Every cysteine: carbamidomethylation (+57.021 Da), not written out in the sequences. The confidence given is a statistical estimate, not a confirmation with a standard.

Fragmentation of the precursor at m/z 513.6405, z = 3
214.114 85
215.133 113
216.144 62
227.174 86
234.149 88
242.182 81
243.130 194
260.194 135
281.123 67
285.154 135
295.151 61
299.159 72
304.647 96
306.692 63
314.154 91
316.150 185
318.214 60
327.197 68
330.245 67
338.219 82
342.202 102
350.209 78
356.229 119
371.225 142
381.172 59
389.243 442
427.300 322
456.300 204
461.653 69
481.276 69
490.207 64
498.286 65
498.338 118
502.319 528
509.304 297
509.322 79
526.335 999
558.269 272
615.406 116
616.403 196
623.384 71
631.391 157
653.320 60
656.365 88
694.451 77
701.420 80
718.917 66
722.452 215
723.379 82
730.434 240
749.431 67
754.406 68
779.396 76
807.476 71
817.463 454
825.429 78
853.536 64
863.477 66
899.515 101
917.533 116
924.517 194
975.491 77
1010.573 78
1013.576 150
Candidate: KLNVAPVSDIIEIK
Probability: 99%
Elemental formula: C70H123N17O21; Mass error: -5.4 ppm; Intensity explained: 56%; Backbone bonds with an ion: 10 of 13; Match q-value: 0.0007; Protein: Electron transfer flavoprotein subunit alpha, mitochondrial (Etfa, Q99LC5); Protein's organism: Mus musculus; Observed mass: 1537.900 Da; Specificity: one end was not made by the enzyme; Residues whose order the peaks leave open: K1-L2, V4-A5, I13-K14
Assigned peaks: 260.194 = y2 | 389.243 = y3 | 502.319 = y4 | 615.406 = y5 | 730.434 = y6 | 817.463 = y7 | 1013.576 = y9 | 242.182 = b2 | 356.229 = b3 | 526.335 = b5 | 623.384 = b6 | 722.452 = b7 | 924.517 = b9 | 371.225 = y3-H2O | 899.515 = y8-NH3 | 498.286 = y9-H2O^2 | 338.219 = b3-H2O | 509.304 = b5-NH3 | 498.338 = a5 | 227.174 = II internal | 285.154 = NVA internal | 316.150 = SDI internal | 342.202 = DII internal

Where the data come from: Sampled organism(s): Mus musculus. The peptides come from proteins digested with trypsin. Measurements were performed with timsTOF Pro 2 as the instrument.